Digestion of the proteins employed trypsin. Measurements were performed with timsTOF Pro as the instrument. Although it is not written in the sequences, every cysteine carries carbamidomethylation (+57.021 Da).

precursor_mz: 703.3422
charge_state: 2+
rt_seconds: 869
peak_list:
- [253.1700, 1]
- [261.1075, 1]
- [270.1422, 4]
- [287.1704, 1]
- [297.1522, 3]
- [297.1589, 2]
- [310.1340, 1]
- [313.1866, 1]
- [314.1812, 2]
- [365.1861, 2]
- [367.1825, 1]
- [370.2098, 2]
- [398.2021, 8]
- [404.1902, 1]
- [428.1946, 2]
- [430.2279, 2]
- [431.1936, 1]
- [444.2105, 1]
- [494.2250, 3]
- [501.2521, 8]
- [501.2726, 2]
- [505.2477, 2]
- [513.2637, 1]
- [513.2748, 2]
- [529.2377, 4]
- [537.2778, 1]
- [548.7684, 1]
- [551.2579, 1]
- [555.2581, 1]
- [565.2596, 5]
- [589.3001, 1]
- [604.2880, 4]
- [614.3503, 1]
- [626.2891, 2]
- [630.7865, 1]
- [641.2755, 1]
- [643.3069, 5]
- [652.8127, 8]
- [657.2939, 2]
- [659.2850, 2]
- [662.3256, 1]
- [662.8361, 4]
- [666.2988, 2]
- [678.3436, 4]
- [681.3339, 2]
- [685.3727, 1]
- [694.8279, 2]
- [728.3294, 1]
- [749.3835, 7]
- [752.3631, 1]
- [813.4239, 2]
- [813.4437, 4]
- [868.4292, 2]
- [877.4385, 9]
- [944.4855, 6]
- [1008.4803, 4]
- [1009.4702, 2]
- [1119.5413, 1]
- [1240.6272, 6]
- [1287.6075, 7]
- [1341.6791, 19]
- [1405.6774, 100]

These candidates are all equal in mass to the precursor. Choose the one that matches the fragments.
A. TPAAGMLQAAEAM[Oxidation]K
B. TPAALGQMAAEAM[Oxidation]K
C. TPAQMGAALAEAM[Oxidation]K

Best fit: C
Matched b and y fragment ions: 10 for A, 6 for B and 14 for C.

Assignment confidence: 0.99
Interpreted peaks: 1405.68 = prec, 877.44 = y9, 652.81 = y13(2+), 398.20 = b4, 749.38 = y7, 1287.61 = y13-NH3, 1240.63 = y13-CH4SO, 565.26 = y5, 529.24 = b5, 813.44 = y9-CH4SO, 1008.48 = y10, 678.34 = y6, 270.14 = b3, 604.29 = y12(2+), 494.23 = y4, 297.15 = int PAQ, 694.83 = prec-NH3(2+), 365.19 = y3, 657.29 = b7, 428.19 = int PAQM, 430.23 = y4-CH4SO, 728.33 = b8, 313.19 = int GAAL